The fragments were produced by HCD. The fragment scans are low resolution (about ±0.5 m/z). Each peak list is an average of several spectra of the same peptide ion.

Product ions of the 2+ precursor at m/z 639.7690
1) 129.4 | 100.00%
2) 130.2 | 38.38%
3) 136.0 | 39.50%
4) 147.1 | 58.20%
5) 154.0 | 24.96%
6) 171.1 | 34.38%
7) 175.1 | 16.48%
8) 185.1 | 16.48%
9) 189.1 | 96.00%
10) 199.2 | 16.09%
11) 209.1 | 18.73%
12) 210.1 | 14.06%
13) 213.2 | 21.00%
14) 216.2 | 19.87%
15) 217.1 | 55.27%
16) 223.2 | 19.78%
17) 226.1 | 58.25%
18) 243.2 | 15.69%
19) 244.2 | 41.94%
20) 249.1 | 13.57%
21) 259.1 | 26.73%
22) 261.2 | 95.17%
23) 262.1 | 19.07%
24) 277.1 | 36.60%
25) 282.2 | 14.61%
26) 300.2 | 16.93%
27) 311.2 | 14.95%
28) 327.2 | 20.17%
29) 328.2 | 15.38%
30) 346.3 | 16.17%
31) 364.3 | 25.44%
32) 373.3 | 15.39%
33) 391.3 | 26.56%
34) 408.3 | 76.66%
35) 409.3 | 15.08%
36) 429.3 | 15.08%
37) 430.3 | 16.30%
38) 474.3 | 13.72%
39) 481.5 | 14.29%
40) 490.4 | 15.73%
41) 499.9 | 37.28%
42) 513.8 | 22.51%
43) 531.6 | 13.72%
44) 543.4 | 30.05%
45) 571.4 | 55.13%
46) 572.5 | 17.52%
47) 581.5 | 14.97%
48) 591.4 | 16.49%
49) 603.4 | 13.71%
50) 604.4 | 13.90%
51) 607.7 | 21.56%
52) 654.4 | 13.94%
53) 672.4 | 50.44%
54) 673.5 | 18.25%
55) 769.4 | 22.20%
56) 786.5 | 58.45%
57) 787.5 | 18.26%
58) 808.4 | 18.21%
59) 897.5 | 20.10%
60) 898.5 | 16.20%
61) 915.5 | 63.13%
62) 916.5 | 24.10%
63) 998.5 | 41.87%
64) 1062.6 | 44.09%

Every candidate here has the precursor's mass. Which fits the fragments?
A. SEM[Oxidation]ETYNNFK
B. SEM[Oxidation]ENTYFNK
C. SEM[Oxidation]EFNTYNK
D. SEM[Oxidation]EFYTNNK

B. Matched b and y ions by option: 8 for A, 11 for B, 8 for C and 8 for D.

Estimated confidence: almost certain
Fragment ions: 147.1 y1 | 261.2 y2 | 408.3 y3 | 571.4 y4 | 672.4 y5 | 786.5 y6 | 915.5 y7 | 1062.6 y8 | 217.1 b2 | 364.3 b3 | 243.2 y2-H2O | 244.2 y2-NH3 | 391.3 y3-NH3 | 654.4 y5-H2O | 769.4 y6-NH3 | 897.5 y7-H2O | 199.2 b2-H2O | 346.3 b3-H2O | 189.1 a2 | 136.0 immonium Y | 409.3 y3 13C | 572.5 y4 13C | 673.5 y5 13C | 787.5 y6 13C | 916.5 y7 13C